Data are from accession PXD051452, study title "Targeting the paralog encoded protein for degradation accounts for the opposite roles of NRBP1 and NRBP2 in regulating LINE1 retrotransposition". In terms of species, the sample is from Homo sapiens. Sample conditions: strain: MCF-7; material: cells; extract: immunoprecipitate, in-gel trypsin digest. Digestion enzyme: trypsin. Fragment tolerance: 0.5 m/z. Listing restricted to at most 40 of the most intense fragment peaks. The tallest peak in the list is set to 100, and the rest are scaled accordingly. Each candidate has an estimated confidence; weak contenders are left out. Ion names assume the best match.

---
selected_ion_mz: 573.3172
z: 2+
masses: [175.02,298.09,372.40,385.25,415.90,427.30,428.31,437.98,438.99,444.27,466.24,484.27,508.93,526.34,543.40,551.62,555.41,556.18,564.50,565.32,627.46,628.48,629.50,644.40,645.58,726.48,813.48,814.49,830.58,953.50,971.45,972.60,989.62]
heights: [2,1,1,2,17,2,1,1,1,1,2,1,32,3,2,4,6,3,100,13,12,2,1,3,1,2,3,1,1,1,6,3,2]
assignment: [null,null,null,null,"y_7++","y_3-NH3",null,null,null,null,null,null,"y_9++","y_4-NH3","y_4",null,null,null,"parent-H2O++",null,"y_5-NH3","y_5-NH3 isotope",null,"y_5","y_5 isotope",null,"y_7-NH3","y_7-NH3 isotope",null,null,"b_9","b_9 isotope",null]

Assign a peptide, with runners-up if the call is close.
EGESVTVLRR (confidence 0.99)

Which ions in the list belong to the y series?
y4, y5, y7 and y9.

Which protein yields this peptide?
RelA-associated inhibitor (PPP1R13L, Q8WUF5), residues 781 to 790.

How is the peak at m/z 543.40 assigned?
The signal at m/z 543.40 corresponds to y_4, namely the last 4 residues (VLRR), charge 1+.